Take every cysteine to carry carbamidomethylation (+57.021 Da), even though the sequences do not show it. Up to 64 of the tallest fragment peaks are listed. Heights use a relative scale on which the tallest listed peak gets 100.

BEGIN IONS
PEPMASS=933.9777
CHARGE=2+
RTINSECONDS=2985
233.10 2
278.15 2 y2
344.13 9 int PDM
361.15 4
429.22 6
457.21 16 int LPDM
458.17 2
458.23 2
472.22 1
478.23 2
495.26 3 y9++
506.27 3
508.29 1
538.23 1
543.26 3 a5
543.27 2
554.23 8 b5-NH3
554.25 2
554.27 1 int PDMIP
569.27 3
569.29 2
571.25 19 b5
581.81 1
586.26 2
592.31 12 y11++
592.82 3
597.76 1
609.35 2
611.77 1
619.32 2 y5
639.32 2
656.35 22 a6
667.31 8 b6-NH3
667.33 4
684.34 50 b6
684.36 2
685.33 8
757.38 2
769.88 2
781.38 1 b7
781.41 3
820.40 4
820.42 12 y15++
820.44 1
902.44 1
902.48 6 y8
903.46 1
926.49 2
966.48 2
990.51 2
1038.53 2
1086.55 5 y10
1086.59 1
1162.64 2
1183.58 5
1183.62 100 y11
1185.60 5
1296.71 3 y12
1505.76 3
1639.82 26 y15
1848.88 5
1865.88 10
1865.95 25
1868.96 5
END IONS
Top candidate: NLPDMIPPSPSVNNLMK
Conf.: confident, 99%
Elemental formula: C81H135N21O25S2 | Calculated monoisotopic mass: 1865.9379 Da | Error: +1.6 ppm | Backbone bonds with an ion: 8 of 16 | Taxon: Chryseobacterium nematophagum | Precursor neutral mass: 1865.941 Da

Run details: The specimen is from Chryseobacterium nematophagum. The sample: material: culture supernatant (secreted proteins); genotype: wild type; time: overnight culture; extract: TCA precipitation. The proteins had been digested by trypsin. Instrument of acquisition: timsTOF HT.